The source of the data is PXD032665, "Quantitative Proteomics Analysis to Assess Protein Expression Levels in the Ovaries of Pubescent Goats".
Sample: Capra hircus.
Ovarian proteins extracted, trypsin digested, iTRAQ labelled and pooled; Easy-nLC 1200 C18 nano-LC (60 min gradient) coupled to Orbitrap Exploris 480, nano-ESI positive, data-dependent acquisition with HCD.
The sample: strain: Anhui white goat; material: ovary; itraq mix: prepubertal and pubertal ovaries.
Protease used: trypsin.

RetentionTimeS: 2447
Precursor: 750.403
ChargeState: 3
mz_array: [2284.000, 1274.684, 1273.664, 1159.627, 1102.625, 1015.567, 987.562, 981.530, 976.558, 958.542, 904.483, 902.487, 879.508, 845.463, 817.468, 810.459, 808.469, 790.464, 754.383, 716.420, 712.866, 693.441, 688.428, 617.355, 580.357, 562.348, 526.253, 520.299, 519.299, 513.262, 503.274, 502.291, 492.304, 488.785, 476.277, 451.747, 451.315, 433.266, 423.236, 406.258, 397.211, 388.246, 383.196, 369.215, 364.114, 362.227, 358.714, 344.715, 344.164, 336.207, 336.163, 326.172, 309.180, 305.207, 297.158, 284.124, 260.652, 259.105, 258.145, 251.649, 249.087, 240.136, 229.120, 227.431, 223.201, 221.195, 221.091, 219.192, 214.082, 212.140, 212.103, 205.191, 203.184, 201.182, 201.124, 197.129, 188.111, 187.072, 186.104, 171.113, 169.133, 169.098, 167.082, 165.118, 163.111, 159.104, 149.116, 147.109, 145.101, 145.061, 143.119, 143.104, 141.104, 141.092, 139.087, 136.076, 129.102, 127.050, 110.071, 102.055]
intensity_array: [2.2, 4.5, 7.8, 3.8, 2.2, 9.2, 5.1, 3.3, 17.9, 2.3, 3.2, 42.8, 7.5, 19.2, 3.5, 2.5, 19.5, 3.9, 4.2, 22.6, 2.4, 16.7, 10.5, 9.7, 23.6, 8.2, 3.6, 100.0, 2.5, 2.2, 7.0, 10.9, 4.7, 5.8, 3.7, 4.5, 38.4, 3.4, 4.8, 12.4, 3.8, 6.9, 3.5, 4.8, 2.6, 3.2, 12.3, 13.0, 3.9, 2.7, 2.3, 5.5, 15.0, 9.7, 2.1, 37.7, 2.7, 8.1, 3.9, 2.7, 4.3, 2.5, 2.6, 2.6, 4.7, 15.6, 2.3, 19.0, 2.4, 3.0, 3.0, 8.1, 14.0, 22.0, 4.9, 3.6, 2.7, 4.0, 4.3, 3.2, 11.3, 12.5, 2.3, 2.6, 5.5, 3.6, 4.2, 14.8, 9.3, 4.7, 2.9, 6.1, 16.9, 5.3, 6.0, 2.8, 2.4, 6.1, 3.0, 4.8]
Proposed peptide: (itraq8)-TNPVEGLSGNPADLEK(itraq8)
Estimated confidence: high, 90%
Also possible: none close
Modifications: an iTRAQ 8-plex tag on the N-terminus and an iTRAQ 8-plex tag on K16
Formula: C83[13C]14H161N25[15N]2O33
Calculated mass: 2248.2160 Da
From protein: Calcium-transporting ATPase (ATP2B4, A0A452FKM9)
Location: 60-75
Taxon: Capra hircus
Observed mass: 2248.187 Da
Order not shown by the fragments: S8-G9
Peak labels: 102.055 [imm. E]; 127.050 [internal SG-H2O]; 145.061 [internal SG]; 169.098 [internal PA]; 169.133 [internal PV-CO]; 171.113 [internal GL]; 187.072 [internal EG]; 197.129 [internal PV]; 201.124 [internal LS]; 212.103 [internal NP]; 258.145 [internal GLS]; 259.105 [internal SGN]; 284.124 [internal PAD]; 326.172 [internal PVE]; 406.258 [b1]; 451.315 [y1]; 488.785 [y6++]; 492.304 [a2]; 502.291 [b2-H2O]; 503.274 [b2-NH3]; 520.299 [b2]; 526.253 [internal PADLE]; 562.348 [y2-H2O]; 580.357 [y2]; 617.355 [b3]; 688.428 [a4]; 693.441 [y3]; 716.420 [b4]; 790.464 [y4-H2O]; 808.469 [y4]; 817.468 [a5]; 845.463 [b5]; 879.508 [y5]; 902.487 [b6]; 958.542 [y6-H2O]; 976.558 [y6]; 1015.567 [b7]; 1159.627 [b9]; 1273.664 [b10]